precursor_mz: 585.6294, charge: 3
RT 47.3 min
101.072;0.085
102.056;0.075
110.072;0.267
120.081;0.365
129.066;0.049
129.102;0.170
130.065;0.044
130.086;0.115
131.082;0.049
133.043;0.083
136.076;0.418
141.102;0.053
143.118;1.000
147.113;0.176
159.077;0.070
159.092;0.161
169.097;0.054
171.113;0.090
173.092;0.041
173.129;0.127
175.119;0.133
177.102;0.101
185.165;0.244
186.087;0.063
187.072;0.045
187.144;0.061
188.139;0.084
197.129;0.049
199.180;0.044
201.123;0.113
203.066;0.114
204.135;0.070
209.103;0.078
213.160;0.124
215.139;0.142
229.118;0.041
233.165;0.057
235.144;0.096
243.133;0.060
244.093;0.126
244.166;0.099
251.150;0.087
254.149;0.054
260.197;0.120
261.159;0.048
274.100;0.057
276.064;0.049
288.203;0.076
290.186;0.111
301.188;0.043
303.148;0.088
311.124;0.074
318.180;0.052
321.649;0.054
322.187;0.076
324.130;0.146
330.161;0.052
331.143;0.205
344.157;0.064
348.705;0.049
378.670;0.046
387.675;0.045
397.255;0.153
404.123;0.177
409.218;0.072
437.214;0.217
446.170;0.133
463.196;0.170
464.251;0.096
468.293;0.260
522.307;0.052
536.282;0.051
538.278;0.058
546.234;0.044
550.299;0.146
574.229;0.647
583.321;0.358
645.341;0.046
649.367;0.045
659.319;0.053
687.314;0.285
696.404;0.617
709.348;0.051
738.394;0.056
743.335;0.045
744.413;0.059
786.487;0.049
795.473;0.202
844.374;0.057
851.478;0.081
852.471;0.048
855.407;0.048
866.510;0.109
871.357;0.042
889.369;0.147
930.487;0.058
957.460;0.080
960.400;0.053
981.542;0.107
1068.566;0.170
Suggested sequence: [Carbamidomethyl]-IC[Carbamidomethyl]DQISDAVLDAHLK, fairly confident
Elemental formula: C74H123N21O26S; Theoretical neutral mass: 1753.8669 Da; Bond coverage: 14 of 14; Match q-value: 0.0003; Order taken from the database: none
Peak labels: y1 (147.113), y2 (260.197), y3 (397.255), y4 (468.293), y5 (583.321), y6 (696.404), y6 2+ (348.705), y7 (795.473), y8 (866.510), y9 (981.542), y10 (1068.566), b1 (171.113), b2 (331.143), b3 (446.170), b4 (574.229), b5 (687.314), b7 (889.369), b8 (960.400), y1-H2O (129.102), y1-NH3 (130.086), b7-H2O (871.357), a1 (143.118), a2 (303.148), a4 (546.234), a5 (659.319), int DA-CO (159.077), int IS-CO (173.129), int VL-CO (185.165), int DA (187.072), int IS (201.123), int SD (203.066), int AH (209.103), int VL (213.160), int LD (229.118), int DQ (244.093), int HL (251.150), int C[Carbamidomethyl]D (276.064), int AHL (322.187), int DAH (324.130), int C[Carbamidomethyl]DQ (404.123), int LDAH (437.214), imm(Q) (101.072), imm(H) (110.072), imm(C(cam)) (133.043)

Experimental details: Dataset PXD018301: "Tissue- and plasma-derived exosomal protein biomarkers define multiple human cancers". Species in the dataset: Homo sapiens and Mus musculus. Recorded for this sample: strain: 4T1 (breast cancer cell line); material: exosomes from cell culture supernatant; extract: sequential ultracentrifugation, tryptic digest. Digest: trypsin. How were the ions fragmented? By HCD.